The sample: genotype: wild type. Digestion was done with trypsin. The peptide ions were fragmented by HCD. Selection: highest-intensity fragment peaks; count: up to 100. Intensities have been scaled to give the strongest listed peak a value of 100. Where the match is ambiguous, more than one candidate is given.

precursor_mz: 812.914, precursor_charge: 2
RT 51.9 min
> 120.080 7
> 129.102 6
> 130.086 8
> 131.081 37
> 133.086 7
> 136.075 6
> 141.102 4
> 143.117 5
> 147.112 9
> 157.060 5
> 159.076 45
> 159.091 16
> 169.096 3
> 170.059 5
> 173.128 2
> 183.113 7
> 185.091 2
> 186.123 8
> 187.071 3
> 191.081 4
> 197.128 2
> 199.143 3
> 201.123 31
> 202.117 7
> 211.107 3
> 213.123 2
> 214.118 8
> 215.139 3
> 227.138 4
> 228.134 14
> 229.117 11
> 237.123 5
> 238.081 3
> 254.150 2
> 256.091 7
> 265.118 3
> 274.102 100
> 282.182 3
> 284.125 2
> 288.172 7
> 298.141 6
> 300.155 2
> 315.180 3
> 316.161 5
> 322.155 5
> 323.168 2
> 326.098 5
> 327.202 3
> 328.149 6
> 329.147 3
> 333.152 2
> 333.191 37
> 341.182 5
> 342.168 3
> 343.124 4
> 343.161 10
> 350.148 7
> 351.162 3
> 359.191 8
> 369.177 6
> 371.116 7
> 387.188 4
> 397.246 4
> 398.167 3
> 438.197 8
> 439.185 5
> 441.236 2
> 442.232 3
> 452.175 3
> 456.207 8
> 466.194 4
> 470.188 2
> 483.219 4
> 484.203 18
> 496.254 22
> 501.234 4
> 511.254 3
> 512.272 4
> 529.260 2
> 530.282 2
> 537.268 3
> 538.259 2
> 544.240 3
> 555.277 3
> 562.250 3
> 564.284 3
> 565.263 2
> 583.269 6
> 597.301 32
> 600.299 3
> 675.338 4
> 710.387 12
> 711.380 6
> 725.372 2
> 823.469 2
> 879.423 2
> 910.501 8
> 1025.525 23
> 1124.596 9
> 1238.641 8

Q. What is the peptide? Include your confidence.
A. SADLNVDSIITYWK
Conf.: 99%
Other candidates: n/a

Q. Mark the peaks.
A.
129.102: y1-H2O
130.086: y1-NH3
131.081: a2
136.075: imm(Y)
147.112: y1
159.076: b2
159.091: imm(W)
173.128: int(SI-CO)
183.113: int(SI-H2O)
186.123: int(NV-CO)
187.071: int(AD)
197.128: int(IT-H2O)
201.123: int(SI)
214.118: int(NV)
215.139: int(IT)
228.134: int(LN)
229.117: int(DL)
237.123: int(TY-CO)
256.091: b3-H2O
265.118: int(TY)
274.102: b3
300.155: int(ADL)
315.180: y2-H2O
316.161: y2-NH3
322.155: int(YW-CO)
327.202: int(LNV)
329.147: int(NVD)
333.191: y2
343.161: int(DLN)
350.148: int(YW)
359.191: a4
369.177: b4-H2O
387.188: b4
483.219: b5-H2O
484.203: b5-NH3
496.254: y3
501.234: b5
564.284: int(ITYW)
583.269: b6-NH3
597.301: y4
600.299: b6
710.387: y5
725.372: y12-NH3++
823.469: y6
910.501: y7
1025.525: y8
1124.596: y9
1238.641: y10

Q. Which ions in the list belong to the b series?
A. b2, b3, b4, b5 and b6.